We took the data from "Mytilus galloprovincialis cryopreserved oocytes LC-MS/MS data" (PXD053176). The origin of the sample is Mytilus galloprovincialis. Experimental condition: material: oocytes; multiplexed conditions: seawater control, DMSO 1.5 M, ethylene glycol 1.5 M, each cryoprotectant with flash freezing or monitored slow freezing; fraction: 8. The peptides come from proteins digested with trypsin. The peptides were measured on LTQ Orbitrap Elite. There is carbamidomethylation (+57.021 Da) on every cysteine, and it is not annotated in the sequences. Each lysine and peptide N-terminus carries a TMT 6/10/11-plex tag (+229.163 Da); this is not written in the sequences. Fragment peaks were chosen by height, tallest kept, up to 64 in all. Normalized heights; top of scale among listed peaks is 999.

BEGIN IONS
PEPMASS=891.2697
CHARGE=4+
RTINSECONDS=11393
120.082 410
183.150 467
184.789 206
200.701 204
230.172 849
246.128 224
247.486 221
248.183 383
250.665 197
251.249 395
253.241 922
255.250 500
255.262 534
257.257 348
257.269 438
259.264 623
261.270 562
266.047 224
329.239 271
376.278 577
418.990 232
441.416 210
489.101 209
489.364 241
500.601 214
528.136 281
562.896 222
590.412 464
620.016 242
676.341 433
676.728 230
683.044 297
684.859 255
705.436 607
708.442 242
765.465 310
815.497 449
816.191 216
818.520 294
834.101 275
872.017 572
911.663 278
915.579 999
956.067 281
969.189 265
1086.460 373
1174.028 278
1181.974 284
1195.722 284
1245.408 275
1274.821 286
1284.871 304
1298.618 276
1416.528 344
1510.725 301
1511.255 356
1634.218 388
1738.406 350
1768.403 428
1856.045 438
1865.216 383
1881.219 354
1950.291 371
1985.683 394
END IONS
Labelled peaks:
mz,ion
376.278,y1
489.364,y2
590.412,y3
705.436,y4
818.520,y5
915.579,y6
329.239,b1
708.442,b9 2+
765.465,b11 2+
872.017,b14 2+
120.082,imm. F
230.172,intact tag
Peptide: VSPVKDFIAGGVGGVCLVFTGQPLDTIK (fairly confident)
Error: +7.0 ppm
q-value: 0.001
From protein: Solute carrier family 25 (Mitochondrial carnitine/acylcarnitine transporter), member 20/29 (MGAL_10B029202, A0A8B6DIR2)
Location: 5-32
Organism: Mytilus galloprovincialis